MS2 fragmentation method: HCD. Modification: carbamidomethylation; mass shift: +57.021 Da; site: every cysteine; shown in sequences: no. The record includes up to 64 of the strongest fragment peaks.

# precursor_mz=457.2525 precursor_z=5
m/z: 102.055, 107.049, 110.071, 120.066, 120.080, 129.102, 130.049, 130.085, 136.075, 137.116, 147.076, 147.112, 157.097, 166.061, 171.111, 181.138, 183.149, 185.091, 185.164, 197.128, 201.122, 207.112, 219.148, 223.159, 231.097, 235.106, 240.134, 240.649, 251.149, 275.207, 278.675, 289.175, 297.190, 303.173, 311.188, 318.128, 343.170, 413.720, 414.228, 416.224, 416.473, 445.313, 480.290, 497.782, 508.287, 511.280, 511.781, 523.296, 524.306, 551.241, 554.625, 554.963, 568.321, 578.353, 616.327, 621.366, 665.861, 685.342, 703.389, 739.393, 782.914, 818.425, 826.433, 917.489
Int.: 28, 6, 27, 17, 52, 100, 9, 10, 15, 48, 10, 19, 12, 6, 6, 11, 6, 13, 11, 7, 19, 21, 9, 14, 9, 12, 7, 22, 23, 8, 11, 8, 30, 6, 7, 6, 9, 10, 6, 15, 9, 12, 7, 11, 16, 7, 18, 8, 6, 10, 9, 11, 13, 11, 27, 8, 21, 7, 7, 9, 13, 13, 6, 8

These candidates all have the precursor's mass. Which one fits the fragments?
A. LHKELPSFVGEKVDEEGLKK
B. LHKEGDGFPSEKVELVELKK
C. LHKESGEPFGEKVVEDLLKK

Result: A, LHKELPSFVGEKVDEEGLKK.

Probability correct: 99%
Peak identities: y1-H2O = 129.102; imm F = 120.080; imm E = 102.055; imm H = 110.071; y11^2+ = 616.327; b2 = 251.149; y12^2+ = 665.861; y1 = 147.112; b4 = 508.287; y4^2+ = 223.159; y7 = 818.425; y14^2+ = 782.914; y4 = 445.313; y15^3+ isotope = 554.963; y5-H2O^2+ = 278.675; y1-NH3 = 130.085; y13^2+ = 739.393; y15^3+ = 554.625; y8 = 917.489; y9^2+ = 523.296; y2 = 275.207; b5 = 621.366; y6 = 703.389; a4 = 480.290; b5^2+ = 311.188